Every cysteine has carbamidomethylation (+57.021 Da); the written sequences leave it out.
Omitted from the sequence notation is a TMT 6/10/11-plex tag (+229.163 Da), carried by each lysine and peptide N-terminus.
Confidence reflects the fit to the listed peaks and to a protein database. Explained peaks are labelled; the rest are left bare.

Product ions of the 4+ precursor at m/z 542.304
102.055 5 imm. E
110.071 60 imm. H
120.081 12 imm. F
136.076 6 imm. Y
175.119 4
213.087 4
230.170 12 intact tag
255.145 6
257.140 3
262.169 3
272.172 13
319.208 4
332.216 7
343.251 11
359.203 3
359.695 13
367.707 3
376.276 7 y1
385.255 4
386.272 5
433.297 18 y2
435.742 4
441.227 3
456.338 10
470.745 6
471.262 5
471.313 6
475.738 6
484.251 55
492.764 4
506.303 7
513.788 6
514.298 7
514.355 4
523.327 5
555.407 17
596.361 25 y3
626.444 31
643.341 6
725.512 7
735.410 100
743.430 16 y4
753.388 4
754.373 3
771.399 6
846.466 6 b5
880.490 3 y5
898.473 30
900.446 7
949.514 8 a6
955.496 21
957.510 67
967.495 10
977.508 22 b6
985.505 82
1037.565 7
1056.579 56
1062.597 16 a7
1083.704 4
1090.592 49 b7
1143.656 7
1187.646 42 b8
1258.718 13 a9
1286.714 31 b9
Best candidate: SRPEFMLPVHFYGK [confident, 98%]
Modified residues: only the fixed ones; Molecular formula: C97[13C]8H158N22[15N]2O23S; Cleavages seen: 9 of 13; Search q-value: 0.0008; Source protein: Glycogen phosphorylase, liver form (PYGL, P06737); Protein positions: 193-206; Order taken from the database: S1-F5

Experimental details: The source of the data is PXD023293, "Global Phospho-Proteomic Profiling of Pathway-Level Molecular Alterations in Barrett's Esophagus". Organism of origin: Homo sapiens. Cleavage enzyme: trypsin. The instrument was Q Exactive HF-X. Processing: isotope clusters collapsed and converted to charge 1; other peaks left as measured.